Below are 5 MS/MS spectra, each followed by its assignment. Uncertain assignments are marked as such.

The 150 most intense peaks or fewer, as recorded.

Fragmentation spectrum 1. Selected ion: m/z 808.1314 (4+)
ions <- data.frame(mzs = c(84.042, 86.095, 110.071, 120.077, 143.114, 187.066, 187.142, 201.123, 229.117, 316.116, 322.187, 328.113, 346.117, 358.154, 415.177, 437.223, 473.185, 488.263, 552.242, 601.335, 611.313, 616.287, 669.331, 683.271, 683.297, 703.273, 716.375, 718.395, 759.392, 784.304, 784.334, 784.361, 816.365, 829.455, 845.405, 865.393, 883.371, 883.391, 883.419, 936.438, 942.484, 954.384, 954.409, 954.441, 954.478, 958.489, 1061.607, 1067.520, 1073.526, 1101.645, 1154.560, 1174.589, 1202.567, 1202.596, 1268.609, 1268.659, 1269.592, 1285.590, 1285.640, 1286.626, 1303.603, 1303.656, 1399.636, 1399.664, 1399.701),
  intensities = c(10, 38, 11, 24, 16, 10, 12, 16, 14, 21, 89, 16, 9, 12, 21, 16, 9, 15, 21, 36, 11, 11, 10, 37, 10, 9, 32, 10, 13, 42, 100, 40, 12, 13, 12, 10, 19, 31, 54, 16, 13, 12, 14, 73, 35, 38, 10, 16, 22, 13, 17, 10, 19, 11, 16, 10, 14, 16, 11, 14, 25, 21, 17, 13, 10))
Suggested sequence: KMDLIDLEDETIDAEVMNSLAVTMDDFR
Confidence: 99%
Fragment matches: 86.10 -> Imm-L/I, 201.12 -> internal SL, 229.12 -> internal DL, 316.12 -> internal DAE, 322.19 -> y2, 437.22 -> y3, 488.26 -> b4, 552.24 -> y4, 601.34 -> b5, 683.27 -> y5, 716.38 -> b6, 784.33 -> y6, 829.46 -> b7, 865.39 -> y7-H2O, 883.39 -> y7, 936.44 -> y8-H2O, 954.44 -> y8, 958.49 -> b8, 1067.52 -> y9, 1073.53 -> b9, 1154.56 -> y10, 1202.57 -> b10, 1268.61 -> y11, 1285.59 -> b11-H2O, 1303.60 -> b11, 1399.64 -> y12, 1399.66 -> b12-NH3

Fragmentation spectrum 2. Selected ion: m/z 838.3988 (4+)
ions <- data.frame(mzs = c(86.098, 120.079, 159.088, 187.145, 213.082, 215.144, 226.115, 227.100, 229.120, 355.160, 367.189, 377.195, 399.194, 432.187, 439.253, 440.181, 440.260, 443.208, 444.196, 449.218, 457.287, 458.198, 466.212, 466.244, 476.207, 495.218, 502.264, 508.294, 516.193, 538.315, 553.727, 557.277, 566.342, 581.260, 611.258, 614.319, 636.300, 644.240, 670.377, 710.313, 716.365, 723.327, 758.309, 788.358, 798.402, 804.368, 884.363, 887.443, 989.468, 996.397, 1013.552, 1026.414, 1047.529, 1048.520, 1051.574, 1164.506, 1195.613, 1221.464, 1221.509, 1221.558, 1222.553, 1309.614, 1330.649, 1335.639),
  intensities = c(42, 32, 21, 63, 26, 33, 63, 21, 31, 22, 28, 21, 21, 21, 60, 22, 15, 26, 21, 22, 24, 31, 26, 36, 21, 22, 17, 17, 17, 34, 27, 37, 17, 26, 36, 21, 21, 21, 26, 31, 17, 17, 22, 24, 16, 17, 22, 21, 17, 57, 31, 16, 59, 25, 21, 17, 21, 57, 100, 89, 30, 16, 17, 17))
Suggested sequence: TIC[Carbamidomethyl]TVPLIDVINGNTYEIIPQGGGDEDGYAR
Confidence: 60%
Also possible: something else (prob. 40%)
Fragment matches: 86.10 -> Imm-L/I, 187.15 -> a2, 399.19 -> internal INGN, 439.25 -> internal PLID, 440.26 -> internal PLID 13C, 449.22 -> y4-NH3, 458.20 -> b4-H2O, 466.24 -> y4, 476.21 -> b4, 553.73 -> y11-H2O++, 557.28 -> b5-H2O, 581.26 -> y5, 611.26 -> y12++, 710.31 -> y6, 996.40 -> y10, 1013.55 -> b9, 1221.51 -> y12

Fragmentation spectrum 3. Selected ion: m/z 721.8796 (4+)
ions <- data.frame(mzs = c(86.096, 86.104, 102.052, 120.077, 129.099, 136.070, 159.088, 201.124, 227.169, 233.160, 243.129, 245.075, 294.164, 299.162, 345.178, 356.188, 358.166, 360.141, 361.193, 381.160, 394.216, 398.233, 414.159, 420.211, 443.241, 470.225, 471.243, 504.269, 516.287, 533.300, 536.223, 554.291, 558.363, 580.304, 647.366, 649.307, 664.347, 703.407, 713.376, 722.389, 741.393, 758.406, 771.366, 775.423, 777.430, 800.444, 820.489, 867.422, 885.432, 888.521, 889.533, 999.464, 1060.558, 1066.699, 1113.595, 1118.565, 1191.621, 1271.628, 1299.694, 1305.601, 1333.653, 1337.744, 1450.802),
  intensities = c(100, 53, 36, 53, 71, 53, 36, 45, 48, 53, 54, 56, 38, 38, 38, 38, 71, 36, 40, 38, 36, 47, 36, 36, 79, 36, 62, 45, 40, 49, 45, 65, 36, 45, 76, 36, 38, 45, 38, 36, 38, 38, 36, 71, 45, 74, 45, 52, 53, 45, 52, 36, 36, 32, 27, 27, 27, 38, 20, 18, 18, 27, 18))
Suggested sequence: DELILEGNDIELVSNSAALIQQATTVK
Confidence: 90%
Fragment matches: 86.10 -> Imm-L/I, 245.08 -> b2, 358.17 -> b3, 471.24 -> b4, 647.37 -> y6, 713.38 -> b6, 758.41 -> y7-NH3, 775.42 -> y7, 867.42 -> b8-NH3, 888.52 -> y8, 999.46 -> b9

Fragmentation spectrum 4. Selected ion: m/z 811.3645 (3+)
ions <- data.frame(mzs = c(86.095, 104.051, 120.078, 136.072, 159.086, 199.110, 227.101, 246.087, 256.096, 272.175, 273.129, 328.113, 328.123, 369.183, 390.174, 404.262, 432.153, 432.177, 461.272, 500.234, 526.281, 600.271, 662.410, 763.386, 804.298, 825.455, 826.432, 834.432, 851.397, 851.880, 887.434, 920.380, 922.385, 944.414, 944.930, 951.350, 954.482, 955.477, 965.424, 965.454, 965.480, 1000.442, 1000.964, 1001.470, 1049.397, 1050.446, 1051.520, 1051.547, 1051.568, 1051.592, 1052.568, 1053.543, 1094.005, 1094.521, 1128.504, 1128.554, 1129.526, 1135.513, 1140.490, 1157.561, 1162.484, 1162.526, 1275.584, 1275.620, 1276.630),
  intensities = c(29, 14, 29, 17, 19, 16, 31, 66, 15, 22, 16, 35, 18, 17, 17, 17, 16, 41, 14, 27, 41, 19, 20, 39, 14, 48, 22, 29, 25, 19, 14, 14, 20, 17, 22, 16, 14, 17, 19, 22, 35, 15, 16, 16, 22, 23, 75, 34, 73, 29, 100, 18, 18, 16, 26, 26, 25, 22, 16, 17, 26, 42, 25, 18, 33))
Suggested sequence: MNWIDAPDDVFYMATEETRK
Confidence: 99%
Fragment matches: 86.10 -> Imm-L/I, 104.05 -> Imm-M, 120.08 -> Imm-F, 246.09 -> b2, 328.11 -> internal PDD, 404.26 -> y3, 432.18 -> b3, 763.39 -> y6, 834.43 -> y7, 851.40 -> y14++, 944.41 -> y16++, 965.48 -> y8, 1000.96 -> y17++, 1001.47 -> y17++ 13C, 1094.01 -> y18++, 1128.55 -> y9, 1140.49 -> b10-NH3, 1275.62 -> y10

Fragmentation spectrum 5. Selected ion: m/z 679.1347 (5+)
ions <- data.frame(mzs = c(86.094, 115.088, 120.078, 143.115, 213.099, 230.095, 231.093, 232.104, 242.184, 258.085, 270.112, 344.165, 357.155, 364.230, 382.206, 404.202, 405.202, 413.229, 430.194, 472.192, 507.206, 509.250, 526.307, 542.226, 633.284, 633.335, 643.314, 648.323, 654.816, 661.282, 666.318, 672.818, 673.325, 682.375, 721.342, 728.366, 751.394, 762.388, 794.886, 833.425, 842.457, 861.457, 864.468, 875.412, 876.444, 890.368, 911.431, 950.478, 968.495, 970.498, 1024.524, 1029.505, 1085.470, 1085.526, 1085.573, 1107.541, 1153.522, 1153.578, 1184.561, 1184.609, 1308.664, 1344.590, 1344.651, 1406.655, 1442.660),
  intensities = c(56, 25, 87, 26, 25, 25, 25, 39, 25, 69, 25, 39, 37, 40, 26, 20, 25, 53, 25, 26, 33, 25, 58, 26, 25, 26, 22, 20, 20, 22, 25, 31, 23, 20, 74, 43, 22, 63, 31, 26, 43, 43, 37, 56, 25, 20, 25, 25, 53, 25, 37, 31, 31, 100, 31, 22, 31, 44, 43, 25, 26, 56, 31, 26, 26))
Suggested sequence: TGMLEELHLEPGVVQGLFPC[Carbamidomethyl]VDELSDIHTR
Confidence: 90%
Fragment matches: 86.09 -> Imm-L/I, 120.08 -> Imm-F, 413.23 -> y3, 526.31 -> y4, 661.28 -> b6, 672.82 -> y11++, 673.33 -> y11++ 13C, 721.34 -> y12++, 728.37 -> y6, 794.89 -> y13++, 911.43 -> b8, 970.50 -> y8, 1024.52 -> b9, 1085.53 -> y9, 1153.58 -> b10, 1184.56 -> y21++, 1184.61 -> y10, 1344.65 -> y11

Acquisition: Species sampled: Homo sapiens. Digestion was done with trypsin. Which instrument? TripleTOF 5600.